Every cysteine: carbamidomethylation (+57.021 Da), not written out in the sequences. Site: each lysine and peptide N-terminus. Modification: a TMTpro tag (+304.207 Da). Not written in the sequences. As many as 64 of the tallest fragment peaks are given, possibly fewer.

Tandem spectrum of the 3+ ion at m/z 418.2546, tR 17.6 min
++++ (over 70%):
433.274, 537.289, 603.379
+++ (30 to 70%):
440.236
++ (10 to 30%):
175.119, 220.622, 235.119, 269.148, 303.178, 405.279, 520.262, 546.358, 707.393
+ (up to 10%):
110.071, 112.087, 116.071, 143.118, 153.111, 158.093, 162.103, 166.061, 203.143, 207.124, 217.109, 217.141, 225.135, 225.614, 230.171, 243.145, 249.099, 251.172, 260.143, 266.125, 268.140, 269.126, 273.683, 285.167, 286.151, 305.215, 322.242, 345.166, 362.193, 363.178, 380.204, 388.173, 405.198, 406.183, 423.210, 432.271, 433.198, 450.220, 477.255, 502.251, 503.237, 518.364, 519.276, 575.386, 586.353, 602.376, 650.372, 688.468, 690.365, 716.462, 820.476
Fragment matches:
110.071	immonium H
112.087	immonium R-NH3
158.093	y1-NH3
175.119	y1
207.124	internal PH-CO
220.622	y3++
235.119	internal PH
266.125	internal HQ
269.148	y4++
285.167	y2-H2O
286.151	y2-NH3
303.178	y2
305.215	tag ion
363.178	internal PHQ
405.279	a1
423.210	y3-NH3
433.274	b1
440.236	y3
518.364	a2
519.276	y4-H2O
520.262	y4-NH3
537.289	y4
546.358	b2
575.386	a3
586.353	b3-NH3
603.379	b3
650.372	y5
688.468	a4
690.365	y6-NH3
707.393	y6
716.462	b4
820.476	y7
ID: QLGLPHQR
Assignment confidence: secure, 99%
Mods: only the fixed ones; Calculated mass: 1251.7372 Da; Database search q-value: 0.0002; Source protein: Probable ATP-dependent RNA helicase DDX27 (DDX27, Q96GQ7); Location: 743-750; Taxon: Homo sapiens; Observed mass: 1251.742 Da; Residues whose order the peaks leave open: none

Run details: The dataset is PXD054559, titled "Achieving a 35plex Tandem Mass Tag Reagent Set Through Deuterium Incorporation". In terms of species, the sample is from Homo sapiens. Sample conditions: material: cells. Proteins were digested with trypsin. Fragmented by HCD.